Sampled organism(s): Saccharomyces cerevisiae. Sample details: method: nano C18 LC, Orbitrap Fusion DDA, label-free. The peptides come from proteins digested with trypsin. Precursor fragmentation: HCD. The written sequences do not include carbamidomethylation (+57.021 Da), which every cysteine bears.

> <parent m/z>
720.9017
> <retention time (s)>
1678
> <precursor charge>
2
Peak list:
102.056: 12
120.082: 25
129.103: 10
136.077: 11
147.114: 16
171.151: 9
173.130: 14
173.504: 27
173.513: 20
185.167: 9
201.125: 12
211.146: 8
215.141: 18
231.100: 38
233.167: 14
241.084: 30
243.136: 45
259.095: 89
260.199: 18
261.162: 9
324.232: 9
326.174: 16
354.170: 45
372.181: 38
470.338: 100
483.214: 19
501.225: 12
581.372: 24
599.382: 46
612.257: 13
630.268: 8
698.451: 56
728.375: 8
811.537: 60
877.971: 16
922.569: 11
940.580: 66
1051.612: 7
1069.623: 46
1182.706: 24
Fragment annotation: 147.114 -> y1+ | 260.199 -> y2+ | 470.338 -> y4+ | 599.382 -> y5+ | 698.451 -> y6+ | 811.537 -> y7+ | 940.580 -> y8+ | 1069.623 -> y9+ | 1182.706 -> y10+ | 259.095 -> b2+ | 372.181 -> b3+ | 501.225 -> b4+ | 630.268 -> b5+ | 129.103 -> y1-H2O+ | 581.372 -> y5-H2O+ | 922.569 -> y8-H2O+ | 1051.612 -> y9-H2O+ | 241.084 -> b2-H2O+ | 354.170 -> b3-H2O+ | 483.214 -> b4-H2O+ | 612.257 -> b5-H2O+ | 102.056 -> a1+ | 231.100 -> a2+ | 211.146 -> internal PL | 215.141 -> internal EL-CO | 243.136 -> internal EL | 324.232 -> internal PLL | 326.174 -> internal VEP
Candidates, best first:
1) EELEELVEPLLK (99%)
PTMs: none | Theoretical neutral mass: 1439.7759 Da | Precursor error: +9.0 ppm | Matched intensity: 83% | Observed mass: 1439.789 Da | Residues the ladder does not order: P9-L10